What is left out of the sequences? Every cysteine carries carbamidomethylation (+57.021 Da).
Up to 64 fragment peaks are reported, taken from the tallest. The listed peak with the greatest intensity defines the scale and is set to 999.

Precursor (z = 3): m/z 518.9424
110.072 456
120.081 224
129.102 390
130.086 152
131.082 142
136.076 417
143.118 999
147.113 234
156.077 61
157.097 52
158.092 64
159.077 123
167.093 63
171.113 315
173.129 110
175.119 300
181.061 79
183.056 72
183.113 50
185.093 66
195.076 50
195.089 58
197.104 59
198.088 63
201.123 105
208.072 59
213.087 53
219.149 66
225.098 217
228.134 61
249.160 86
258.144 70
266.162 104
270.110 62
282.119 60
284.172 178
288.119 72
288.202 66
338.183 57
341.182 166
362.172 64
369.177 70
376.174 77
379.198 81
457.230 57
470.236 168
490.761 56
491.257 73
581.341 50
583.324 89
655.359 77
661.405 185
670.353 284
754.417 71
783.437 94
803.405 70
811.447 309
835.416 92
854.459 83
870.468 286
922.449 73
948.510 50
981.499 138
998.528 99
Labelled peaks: 147.113 (y1) | 284.172 (y2) | 470.236 (y4) | 583.324 (y5) | 670.353 (y6) | 783.437 (y7) | 870.468 (y8) | 998.528 (y9) | 171.113 (b2) | 129.102 (y1-H2O) | 130.086 (y1-NH3) | 266.162 (y2-H2O) | 981.499 (y9-NH3) | 490.761 (y9-H2O(2+)) | 491.257 (y9-NH3(2+)) | 143.118 (a2) | 131.082 (internal TG-CO) | 157.097 (internal GV) | 159.077 (internal TG) | 173.129 (internal SL-CO) | 183.113 (internal SL-H2O) | 201.123 (internal SL) | 228.134 (internal VQ) | 258.144 (internal TGV) | 270.110 (internal ETG-H2O) | 288.119 (internal ETG) | 110.072 (Imm-H)
Assignment: AVETGVQSLSLGEHK
Match confidence: near certain
Next best: nothing close
Calculated monoisotopic mass: 1553.8049 Da
Mass error: +0.3 ppm
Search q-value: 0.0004
Measured neutral mass: 1553.805 Da
Order not shown by the fragments: A1-V2, E3-V6, G12-E13

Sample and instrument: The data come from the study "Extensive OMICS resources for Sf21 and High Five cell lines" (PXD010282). Species listed for the study: Spodoptera frugiperda and Trichoplusia ni. Conditions of this sample: strain: Sf21; material: cells; extract: tryptic peptides, high pH reversed-phase prefractionated; method: MaxQuant Andromeda peak list, HCD FTMS. Digestion: trypsin. Fragment m/z values are singly charged equivalents where a charge could be assigned, and as recorded otherwise.